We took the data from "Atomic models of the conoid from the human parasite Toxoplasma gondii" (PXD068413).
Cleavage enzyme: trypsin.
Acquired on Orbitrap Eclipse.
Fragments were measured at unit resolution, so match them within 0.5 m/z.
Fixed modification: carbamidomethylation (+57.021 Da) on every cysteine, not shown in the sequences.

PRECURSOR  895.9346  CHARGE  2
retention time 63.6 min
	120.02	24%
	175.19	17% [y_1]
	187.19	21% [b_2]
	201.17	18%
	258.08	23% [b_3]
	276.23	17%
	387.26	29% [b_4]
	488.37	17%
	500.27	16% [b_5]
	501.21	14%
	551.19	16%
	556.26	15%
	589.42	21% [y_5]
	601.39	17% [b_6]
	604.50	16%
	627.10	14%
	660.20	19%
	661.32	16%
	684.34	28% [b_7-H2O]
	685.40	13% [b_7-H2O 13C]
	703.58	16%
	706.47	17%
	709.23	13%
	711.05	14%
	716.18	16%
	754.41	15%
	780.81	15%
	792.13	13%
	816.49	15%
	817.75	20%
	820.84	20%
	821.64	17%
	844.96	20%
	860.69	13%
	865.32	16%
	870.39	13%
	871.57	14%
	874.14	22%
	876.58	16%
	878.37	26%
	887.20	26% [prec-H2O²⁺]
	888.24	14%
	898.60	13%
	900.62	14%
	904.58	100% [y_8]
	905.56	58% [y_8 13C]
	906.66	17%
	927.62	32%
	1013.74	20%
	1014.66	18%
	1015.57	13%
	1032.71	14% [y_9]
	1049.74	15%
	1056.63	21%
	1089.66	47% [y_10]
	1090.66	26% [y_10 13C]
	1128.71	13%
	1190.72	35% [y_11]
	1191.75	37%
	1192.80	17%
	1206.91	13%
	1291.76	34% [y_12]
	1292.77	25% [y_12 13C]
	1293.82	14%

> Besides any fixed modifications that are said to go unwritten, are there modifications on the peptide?
No reportable modification.

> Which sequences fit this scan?
DAAELTTGQPFAGEVER (almost certain)